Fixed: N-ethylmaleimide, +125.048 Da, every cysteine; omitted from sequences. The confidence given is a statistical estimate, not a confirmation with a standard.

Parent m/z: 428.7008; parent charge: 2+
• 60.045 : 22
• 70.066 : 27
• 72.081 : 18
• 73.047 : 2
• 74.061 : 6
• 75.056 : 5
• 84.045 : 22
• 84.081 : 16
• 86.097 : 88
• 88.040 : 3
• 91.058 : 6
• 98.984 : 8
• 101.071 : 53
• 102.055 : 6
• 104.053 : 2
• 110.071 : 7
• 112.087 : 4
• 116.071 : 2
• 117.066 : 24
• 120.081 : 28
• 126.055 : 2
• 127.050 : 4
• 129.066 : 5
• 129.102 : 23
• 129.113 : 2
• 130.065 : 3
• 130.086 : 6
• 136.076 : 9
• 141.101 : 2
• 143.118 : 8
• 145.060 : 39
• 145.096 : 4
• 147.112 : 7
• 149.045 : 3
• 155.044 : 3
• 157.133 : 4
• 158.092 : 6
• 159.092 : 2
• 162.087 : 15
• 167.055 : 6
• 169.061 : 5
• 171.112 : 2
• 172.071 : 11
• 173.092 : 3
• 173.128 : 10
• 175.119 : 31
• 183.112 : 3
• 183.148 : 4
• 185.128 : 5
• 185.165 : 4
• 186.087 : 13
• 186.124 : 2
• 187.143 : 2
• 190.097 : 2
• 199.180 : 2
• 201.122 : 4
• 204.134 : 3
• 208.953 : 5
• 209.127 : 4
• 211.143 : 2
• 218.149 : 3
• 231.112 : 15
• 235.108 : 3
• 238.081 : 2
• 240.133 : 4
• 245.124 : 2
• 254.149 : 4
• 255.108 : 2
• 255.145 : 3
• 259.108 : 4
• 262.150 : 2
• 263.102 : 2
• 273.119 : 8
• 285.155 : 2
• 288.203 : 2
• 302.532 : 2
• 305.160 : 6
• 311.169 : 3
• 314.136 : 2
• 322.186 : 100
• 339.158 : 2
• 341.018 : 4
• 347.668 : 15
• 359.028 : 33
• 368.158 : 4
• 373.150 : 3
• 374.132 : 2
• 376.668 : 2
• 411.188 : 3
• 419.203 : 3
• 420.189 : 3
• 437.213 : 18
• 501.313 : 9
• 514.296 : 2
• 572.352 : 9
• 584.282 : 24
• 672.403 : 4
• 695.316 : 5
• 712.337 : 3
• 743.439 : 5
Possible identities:
1. SGQFDFR (prob. 99%)
Mods: none
Theoretical neutral mass: 855.3875 Da
Intensity explained: 45%
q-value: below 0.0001
Taxon: Rattus norvegicus
Fragment ions:
y1 +R	175.119
y2 +F	322.186
y3 +D	437.213
y4 +F	584.282
y5 +Q	712.337
b2 +SG	145.060
b3 +Q	273.119
b4 +F	420.189
y1-NH3	158.092
y2-NH3	305.160
y3-H2O	419.203
y5-NH3	695.316
y5-H2O(2+)	347.668
y6-NH3(2+)	376.668
b2-H2O	127.050
b3-H2O	255.108
a1	60.045
a2	117.066
a3	245.124
Q-NH3 immonium	84.045
D immonium	88.040
Q immonium	101.071
R-NH3 immonium	112.087
F immonium	120.081
R immonium	129.113

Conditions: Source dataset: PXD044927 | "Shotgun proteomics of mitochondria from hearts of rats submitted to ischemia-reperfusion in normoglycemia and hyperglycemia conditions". Source organism: Rattus norvegicus. Recorded for this sample: material: cardiac mitochondria; treatment: ex vivo ischemia-reperfusion; medium: hyperglycemic Krebs-Henseleit buffer. Enzymatic digestion was performed using trypsin. The mass spectrometer was Q Exactive HF.